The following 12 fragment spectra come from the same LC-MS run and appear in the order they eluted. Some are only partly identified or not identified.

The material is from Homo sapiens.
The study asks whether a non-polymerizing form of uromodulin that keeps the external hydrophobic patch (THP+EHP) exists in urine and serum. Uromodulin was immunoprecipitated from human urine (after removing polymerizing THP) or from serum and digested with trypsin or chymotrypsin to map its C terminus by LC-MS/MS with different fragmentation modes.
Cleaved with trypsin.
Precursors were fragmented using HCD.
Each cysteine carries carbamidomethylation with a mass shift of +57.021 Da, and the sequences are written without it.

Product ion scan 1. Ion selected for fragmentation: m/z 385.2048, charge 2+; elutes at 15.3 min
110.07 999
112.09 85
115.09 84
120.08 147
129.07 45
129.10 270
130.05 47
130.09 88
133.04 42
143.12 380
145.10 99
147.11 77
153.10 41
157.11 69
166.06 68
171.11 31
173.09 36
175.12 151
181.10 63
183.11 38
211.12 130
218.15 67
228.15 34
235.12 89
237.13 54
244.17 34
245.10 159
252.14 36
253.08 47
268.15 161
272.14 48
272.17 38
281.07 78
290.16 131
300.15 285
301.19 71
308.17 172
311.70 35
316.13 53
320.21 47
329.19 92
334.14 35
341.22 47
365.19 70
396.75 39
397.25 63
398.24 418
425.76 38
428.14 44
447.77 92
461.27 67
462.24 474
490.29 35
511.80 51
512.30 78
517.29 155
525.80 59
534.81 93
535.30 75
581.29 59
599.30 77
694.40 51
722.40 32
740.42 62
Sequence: AVHPM(ox)AK, confident, 98%
Modified residues: oxidation on M5 | Elemental formula: C33H56N10O9S | Calculated monoisotopic mass: 768.3952 Da | Protein match: Pro-epidermal growth factor (EGF, P01133) | Species: Homo sapiens | Residues the ladder does not order: A1-V2
Peak labels: imm(H) 110.07, y(4) 462.24, y(4)-CH4SO 398.24, a(2) 143.12, y(5)(2+) 300.15, y(1)-H2O 129.10, b(3) 308.17, y(5)-CH4SO(2+) 268.15, int(PM(ox)) 245.10, b(3)-H2O 290.16, int(HP) 235.12, y(1)-NH3 130.09, y(1) 147.11, y(5) 599.30, y(5)-CH4SO 535.30, y(3)-CH4SO 301.19, y(3) 365.19, y(2) 218.15, int(VH) 237.13, int(PM(ox)A) 316.13, b(2)-H2O 153.10, b(2) 171.11

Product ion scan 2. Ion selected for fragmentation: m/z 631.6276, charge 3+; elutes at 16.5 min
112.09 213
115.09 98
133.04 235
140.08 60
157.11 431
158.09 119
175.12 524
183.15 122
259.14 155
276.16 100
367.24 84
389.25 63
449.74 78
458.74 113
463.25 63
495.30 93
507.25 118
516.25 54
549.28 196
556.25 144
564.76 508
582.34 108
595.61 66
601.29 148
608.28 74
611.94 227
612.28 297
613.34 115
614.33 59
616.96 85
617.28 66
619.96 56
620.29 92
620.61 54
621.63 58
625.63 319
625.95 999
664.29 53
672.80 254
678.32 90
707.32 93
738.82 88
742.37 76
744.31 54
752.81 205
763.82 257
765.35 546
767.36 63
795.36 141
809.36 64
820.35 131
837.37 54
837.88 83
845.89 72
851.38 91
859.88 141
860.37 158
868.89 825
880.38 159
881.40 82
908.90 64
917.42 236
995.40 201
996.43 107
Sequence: RPIGASCRDDSECITR, confident, 99%
Modified residues: only the fixed ones | Elemental formula: C73H125N27O28S2 | Calculated monoisotopic mass: 1891.8629 Da | Protein match: Liver-expressed antimicrobial peptide 2 (LEAP2, Q969E1) | Species: Homo sapiens | Residues the ladder does not order: G4-A5
Peak labels: precursor-NH3(3+) 625.95, y(15)(2+) 868.89, y(6) 765.35, y(1) 175.12, b(10)(2+) 564.76, y(1)-H2O 157.11, precursor-H2O(3+) 625.63, y(13)(2+) 763.82, b(12)(2+) 672.80, imm(C(cam)) 133.04, imm(R-NH3) 112.09, b(13)(2+) 752.81, y(8) 995.40, y(4) 549.28, y(7) 880.38, y(15)-NH3(2+) 860.37, y(2)-NH3 259.14, b(10)-NH3(2+) 556.25, b(15)(2+) 859.88, y(14)(2+) 820.35, y(1)-NH3 158.09, b(9)(2+) 507.25, b(6) 582.34, y(2) 276.16, b(5) 495.30, y(5) 678.32, b(3) 367.24, b(8)(2+) 449.74, b(7) 742.37, b(11)(2+) 608.28, b(14)(2+) 809.36, y(3) 389.25, b(13)-NH3(2+) 744.31, b(12)-NH3(2+) 664.29

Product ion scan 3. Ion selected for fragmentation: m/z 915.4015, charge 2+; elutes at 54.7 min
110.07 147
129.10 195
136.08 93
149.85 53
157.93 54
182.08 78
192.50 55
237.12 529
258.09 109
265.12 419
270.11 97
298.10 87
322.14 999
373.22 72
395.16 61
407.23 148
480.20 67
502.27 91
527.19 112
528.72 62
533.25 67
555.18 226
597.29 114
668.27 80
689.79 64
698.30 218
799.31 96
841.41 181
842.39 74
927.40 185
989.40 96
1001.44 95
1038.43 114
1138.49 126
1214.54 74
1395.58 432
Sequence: TYGLPCHCPFKEGTY, confident, 99%
Modified residues: only the fixed ones | Elemental formula: C82H116N20O24S2 | Calculated monoisotopic mass: 1828.7913 Da | Protein match: Ganglioside GM2 activator (GM2A, P17900) | Species: Homo sapiens | Residues the ladder does not order: T1-Y2, P5-C6, P9-F10, K11-T14
Peak labels: b(3) 322.14, a(2) 237.12, y(11) 1395.58, b(2) 265.12, int(PCHC) 555.18, y(11)(2+) 698.30, y(7) 841.41, imm(H) 110.07, y(9) 1138.49, y(5) 597.29, int(PC) 258.09, b(8) 989.40, y(8) 1001.44, imm(Y) 136.08, int(CH) 298.10, y(1) 182.08, int(PFK) 373.22

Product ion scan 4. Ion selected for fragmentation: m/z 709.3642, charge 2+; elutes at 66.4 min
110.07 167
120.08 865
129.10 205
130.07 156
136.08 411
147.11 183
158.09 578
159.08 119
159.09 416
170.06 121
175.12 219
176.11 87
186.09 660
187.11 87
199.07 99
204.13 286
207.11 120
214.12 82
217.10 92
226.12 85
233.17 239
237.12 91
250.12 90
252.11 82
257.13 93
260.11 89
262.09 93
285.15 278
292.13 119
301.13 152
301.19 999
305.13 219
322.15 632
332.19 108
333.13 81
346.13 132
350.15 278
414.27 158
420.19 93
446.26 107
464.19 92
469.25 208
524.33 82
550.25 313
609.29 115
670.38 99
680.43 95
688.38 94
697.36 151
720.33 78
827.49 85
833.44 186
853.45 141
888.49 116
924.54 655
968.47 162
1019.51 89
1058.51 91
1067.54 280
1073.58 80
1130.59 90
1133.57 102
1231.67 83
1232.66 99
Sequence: NAVNWYQQLPGK, confident, 99%
Modified residues: none | Elemental formula: C65H96N18O18 | Calculated monoisotopic mass: 1416.7150 Da | Protein match: Immunoglobulin lambda variable 1-36 (IGLV1-36, A0A0B4J1U3) | Species: Homo sapiens | Residues the ladder does not order: N1-A2, N4-W5
Peak labels: y(3) 301.19, b(2) 186.09, a(2) 158.09, imm(W) 159.09, imm(Y) 136.08, y(2) 204.13, b(3) 285.15, y(1)-H2O 129.10, y(7) 833.44, y(1) 147.11, y(4) 414.27, y(9) 1133.57, y(6) 670.38, y(10) 1232.66, int(YQQ) 420.19, int(NWY) 464.19, y(2)-NH3 187.11

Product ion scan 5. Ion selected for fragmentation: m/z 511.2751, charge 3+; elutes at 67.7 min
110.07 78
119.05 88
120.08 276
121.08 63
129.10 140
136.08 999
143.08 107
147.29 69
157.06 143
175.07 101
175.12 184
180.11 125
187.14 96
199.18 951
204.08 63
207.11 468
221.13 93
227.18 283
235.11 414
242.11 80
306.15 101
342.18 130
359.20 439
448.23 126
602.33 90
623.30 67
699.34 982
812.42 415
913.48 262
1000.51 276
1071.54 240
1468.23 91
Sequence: LIYAASSLQ(-nh3)SGVPSR, leaning, 70%; or other, doubtful, 30%
Peak labels: imm(Y) 136.08, a(2) 199.18, int(YA-CO) 207.11, y(3) 359.20, int(YA) 235.11, b(2) 227.18, y(10) 1000.51, y(9) 913.48, y(11) 1071.54, y(1) 175.12, int(SS-H2O) 157.06, y(3)-NH3 342.18, y(9)-H2O(2+) 448.23, y(3)(2+) 180.11, int(AA) 143.08, int(SS) 175.07, int(YAA) 306.15, y(4)-NH3(2+) 221.13, y(6) 602.33

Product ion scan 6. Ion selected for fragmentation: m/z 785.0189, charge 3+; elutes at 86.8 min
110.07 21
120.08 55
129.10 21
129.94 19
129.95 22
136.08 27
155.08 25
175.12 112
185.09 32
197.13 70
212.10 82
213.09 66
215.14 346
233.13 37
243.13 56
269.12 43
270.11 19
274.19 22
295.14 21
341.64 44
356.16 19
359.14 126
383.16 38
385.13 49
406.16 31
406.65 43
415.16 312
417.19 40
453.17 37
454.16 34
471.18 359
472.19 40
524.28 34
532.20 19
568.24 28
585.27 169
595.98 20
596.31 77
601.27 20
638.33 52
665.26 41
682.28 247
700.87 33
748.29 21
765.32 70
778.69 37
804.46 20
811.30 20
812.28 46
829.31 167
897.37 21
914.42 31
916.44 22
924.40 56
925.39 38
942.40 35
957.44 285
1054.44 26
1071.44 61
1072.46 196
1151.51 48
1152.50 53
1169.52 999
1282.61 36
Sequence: EIPGNSDPNM(ox)IPDGDFNSYVR, leaning, 80%; or EIP(ox)GNSDPNMIPDGDFNSYVR, doubtful, 20%
Positional isomers that this scan does not fully resolve.
Peak labels (top candidate): y(10) 1169.52, int(PGNSD) 471.18, a(2) 215.14, y(8) 957.44, y(9) 1072.46, y(10)(2+) 585.27, int(PNM(ox)) 359.14, y(1) 175.12, int(PN) 212.10, int(DP) 213.09, b(10) 1071.44, b(2) 243.13, b(9) 924.40, imm(F) 120.08, y(10)-NH3 1152.50, y(5) 638.33, int(PDGD) 385.13, y(10)-H2O 1151.51, int(PGN) 269.12, y(11) 1282.61, y(4) 524.28, int(DP-CO) 185.09, int(PGNSDP) 568.24, imm(Y) 136.08, int(PG) 155.08, y(2) 274.19, int(PDG) 270.11, int(PDGDF) 532.20, int(PGNS) 356.16

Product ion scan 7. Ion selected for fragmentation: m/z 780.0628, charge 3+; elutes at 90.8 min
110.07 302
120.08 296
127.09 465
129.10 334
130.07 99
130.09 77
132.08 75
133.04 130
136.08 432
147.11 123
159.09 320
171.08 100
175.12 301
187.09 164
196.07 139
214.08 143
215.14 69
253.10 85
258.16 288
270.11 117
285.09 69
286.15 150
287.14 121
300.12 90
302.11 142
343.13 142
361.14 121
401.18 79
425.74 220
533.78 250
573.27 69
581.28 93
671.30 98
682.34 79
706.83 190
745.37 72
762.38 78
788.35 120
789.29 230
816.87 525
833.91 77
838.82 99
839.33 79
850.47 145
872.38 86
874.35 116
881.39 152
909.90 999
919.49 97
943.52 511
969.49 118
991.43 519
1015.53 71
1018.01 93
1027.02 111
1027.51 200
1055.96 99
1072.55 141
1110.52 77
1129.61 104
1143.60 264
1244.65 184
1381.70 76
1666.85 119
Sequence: VWDTAVGLN(deam)HTAEPSLQTLER, fairly confident, 90%
Modified residues: deamidation on N9 | Elemental formula: C102H160N28O35 | Calculated monoisotopic mass: 2337.1601 Da | Protein match: Protein tweety homolog 3 (TTYH3, Q9C0H2) | Species: Homo sapiens | Residues the ladder does not order: V1-W2, T4-A5, G7-N9, P14-L19
Peak labels: y(8) 943.52, imm(W) 159.09, imm(H) 110.07, y(1) 175.12, a(2) 258.16, y(10) 1143.60, y(19)(2+)+i 1027.51, y(11) 1244.65, b(2) 286.15, y(9) 1072.55, y(2)-NH3 287.14, y(15) 1666.85, y(18)(2+) 969.49, y(19)(2+) 1027.02, b(19)(2+) 1018.01, y(12)-H2O(2+) 682.34, b(3) 401.18, y(15)(2+) 833.91, y(12) 1381.70, b(5) 573.27

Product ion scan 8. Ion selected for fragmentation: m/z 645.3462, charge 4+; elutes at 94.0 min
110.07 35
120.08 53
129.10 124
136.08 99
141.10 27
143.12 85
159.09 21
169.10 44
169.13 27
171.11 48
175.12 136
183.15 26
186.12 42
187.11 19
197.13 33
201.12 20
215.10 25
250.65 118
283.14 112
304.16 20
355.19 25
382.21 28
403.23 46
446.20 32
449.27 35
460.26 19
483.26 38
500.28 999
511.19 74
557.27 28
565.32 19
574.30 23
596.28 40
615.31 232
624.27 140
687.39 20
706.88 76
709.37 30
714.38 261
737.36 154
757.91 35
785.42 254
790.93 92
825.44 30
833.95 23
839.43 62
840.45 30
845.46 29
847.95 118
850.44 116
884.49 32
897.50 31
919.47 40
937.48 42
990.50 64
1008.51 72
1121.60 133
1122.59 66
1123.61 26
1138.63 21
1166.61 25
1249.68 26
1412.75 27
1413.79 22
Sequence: GN(deam)NSHILLSALKYPANVAVDPVER, tentative, 55%; or GNN(deam)SHILLSALKYPANVAVDPVER, tentative, 45%
Positional isomers that this scan does not fully resolve.
Protein match: Pro-epidermal growth factor (EGF, P01133) | Species: Homo sapiens
Peak labels (top candidate): y(4) 500.28, y(6) 714.38, y(7) 785.42, y(5) 615.31, b(7) 737.36, b(6) 624.27, y(1) 175.12, b(11) 1121.60, y(4)(2+) 250.65, b(16)(2+) 847.95, b(8) 850.44, int(PAN) 283.14, imm(Y) 136.08, b(15)(2+) 790.93, int(VA-CO) 143.12, b(13)(2+) 706.88, b(5) 511.19, b(10) 1008.51, b(10)-H2O 990.50, b(16)-NH3(2+) 839.43, int(VA) 171.11, y(3) 403.23, int(PA) 169.10, b(9) 937.48, a(6) 596.28, b(9)-H2O 919.47, y(4)-NH3 483.26, imm(H) 110.07, int(PV) 197.13, y(8) 884.49, int(YPAN) 446.20, int(PANV) 382.21, int(PV-CO) 169.13, int(PA-CO) 141.10, b(13) 1412.75, b(12) 1249.68, int(VD) 215.10, y(11) 1166.61, y(2) 304.16, int(LS) 201.12, int(VD-CO) 187.11, int(KYPA) 460.26

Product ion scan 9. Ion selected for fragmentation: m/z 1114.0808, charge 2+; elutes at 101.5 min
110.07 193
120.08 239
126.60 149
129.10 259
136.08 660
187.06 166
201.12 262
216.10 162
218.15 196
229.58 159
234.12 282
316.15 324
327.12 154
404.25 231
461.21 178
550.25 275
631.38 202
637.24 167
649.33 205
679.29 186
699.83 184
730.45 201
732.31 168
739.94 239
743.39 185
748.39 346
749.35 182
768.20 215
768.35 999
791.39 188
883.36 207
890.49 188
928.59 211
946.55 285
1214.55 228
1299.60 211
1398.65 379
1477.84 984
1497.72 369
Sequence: N(deam)LSYEAAPSHEVVVVVQSVAK, fairly confident, 85%; or other, doubtful, 15%
Modified residues: deamidation on N1 | Elemental formula: C99H159N25O33 | Calculated monoisotopic mass: 2226.1532 Da | Protein match: Cadherin-16 (CDH16, O75309) | Species: Homo sapiens | Residues the ladder does not order: N1-S3, Y4-A6, P8-V12, V16-Q17, S18-V19, A20-K21
Peak labels: y(14) 1477.84, imm(Y) 136.08, b(13) 1398.65, b(14) 1497.72, b(3) 316.15, a(2) 201.12, y(1)-H2O 129.10, y(4) 404.25, y(9) 928.59, b(12) 1299.60, int(PSHEVV) 649.33, y(6) 631.38, y(7) 730.45, y(2) 218.15, imm(H) 110.07, b(6) 679.29, b(13)(2+) 699.83, b(14)(2+) 749.35, b(4)-H2O 461.21, b(7)-H2O 732.31, int(QS) 216.10

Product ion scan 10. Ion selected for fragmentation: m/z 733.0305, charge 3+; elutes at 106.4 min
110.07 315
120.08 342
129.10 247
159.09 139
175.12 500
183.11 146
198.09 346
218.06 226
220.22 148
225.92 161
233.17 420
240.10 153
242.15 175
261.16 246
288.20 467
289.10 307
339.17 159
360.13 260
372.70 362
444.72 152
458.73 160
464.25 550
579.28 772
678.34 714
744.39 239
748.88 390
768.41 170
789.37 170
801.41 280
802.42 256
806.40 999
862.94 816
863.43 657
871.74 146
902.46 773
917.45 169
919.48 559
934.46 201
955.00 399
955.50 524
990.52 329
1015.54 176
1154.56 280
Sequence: GCAAILDTGTSLITGPTEEIR and a sodium ion in place of a proton (+21.982 Da), position not fixed by the fragments, fairly confident, 90%
Protein match: Napsin-A (NAPSA, O96009) | Species: Homo sapiens
Peak labels: y(15)(2+) 806.40, y(16)(2+) 862.94, y(8) 902.46, y(17)(2+) 919.48, y(18)(2+)+i 955.50, y(1) 175.12, y(2) 288.20, y(18)(2+) 955.00, y(6)(2+) 372.70, y(19)(2+) 990.52, b(3) 289.10, y(7) 801.41, b(4) 360.13, y(6) 744.39, b(2) 218.06, y(9) 1015.54

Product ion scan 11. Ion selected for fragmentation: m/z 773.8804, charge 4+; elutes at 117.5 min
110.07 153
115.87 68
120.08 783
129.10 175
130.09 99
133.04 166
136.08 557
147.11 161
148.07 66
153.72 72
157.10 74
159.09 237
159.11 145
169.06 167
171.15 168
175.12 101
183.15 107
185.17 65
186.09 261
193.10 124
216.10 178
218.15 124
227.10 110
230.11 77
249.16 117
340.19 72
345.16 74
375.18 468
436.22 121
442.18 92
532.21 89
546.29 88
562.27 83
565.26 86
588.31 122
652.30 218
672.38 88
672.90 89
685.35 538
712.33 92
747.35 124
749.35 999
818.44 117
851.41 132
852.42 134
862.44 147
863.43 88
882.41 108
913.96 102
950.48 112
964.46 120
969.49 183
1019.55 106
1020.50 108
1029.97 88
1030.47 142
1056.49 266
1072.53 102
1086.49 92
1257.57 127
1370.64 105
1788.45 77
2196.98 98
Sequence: GQSQFQALCFVTQLQHNEIIPSEAM(ox)AK as its M+1 isotope, leaning, 65%; or GQSQFQALCFVTQLQHN(deam)EIIPSEAM(ox)AK, doubtful, 15%; or other, doubtful, 20%
Deamidation and a 13C precursor both add about 1 Da.
Peak labels (top candidate): y(7) 749.35, imm(F) 120.08, y(7)-CH4SO 685.35, y(7)(2+) 375.18, b(2) 186.09, y(6) 652.30, y(25)(3+) 969.49, y(1)-H2O 129.10, b(2)-NH3 169.06, imm(C(cam)) 133.04, y(1) 147.11, imm(H) 110.07, y(8) 862.44, b(7) 747.35, y(2) 218.15, y(4) 436.22, y(1)-NH3 130.09, int(PSEAM(ox)) 532.21, int(ALC) 345.16

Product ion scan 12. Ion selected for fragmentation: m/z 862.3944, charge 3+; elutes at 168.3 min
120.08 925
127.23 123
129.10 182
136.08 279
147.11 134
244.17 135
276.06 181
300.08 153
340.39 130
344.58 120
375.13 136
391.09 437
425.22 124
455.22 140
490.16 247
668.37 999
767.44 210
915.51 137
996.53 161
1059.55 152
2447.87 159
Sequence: DCDVLTAVSEFFN(deam)ASCVPVNNPK as its M+1 isotope, fairly confident, 90%
Modified residues: deamidation on N13 | Elemental formula: C111H170N28O39S2 | Calculated monoisotopic mass: 2583.1621 Da | Protein match: Melanotransferrin (MELTF, P08582) | Species: Homo sapiens | Residues the ladder does not order: D1-C2, L5-C16, P18-N21
Peak labels: y(6) 668.37, imm(F) 120.08, b(3) 391.09, b(4) 490.16, y(7) 767.44, y(1)-H2O 129.10, b(2) 276.06, y(4)-NH3 455.22, int(CDV) 375.13, y(2) 244.17, y(1) 147.11, int(PVNN) 425.22